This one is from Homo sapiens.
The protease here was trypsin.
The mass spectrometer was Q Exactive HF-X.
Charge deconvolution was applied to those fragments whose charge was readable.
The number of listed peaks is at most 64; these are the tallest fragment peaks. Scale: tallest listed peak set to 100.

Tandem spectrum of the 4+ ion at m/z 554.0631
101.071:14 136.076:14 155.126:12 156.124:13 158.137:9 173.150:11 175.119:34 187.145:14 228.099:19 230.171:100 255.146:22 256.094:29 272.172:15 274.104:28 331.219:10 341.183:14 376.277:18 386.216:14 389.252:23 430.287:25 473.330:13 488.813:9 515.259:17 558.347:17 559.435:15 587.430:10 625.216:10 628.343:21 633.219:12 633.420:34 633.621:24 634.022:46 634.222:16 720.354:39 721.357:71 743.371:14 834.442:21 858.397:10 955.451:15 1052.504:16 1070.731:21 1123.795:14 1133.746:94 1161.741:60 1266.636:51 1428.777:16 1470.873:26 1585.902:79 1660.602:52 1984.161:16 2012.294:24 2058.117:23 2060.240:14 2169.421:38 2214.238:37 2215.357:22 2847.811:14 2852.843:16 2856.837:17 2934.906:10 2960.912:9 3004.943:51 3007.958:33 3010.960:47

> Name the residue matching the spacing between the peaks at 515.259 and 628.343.
The spacing comes out at 113.084. That corresponds to leucine or isoleucine (L/I), residue mass 113.084.

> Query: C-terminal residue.
Arginine, R.

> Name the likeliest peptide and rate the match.
1. (tmt)-K(tmt)K(tmt)GC(cam)PPDDIENPR (prob. 99%)

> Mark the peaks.
tag ion (230.171), a4 (1133.746), b8 (1585.902), b4 (1161.741), y1 (175.119), b7 (1470.873), y2-NH3 (255.146), y5 (628.343), y4 (515.259), y9 (1052.504), y8 (955.451), y2 (272.172), a1 (559.435), y6 (743.371), y3 (386.216), b1 (587.430), y7 (858.397)

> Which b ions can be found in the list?
b1, b4, b7 and b8.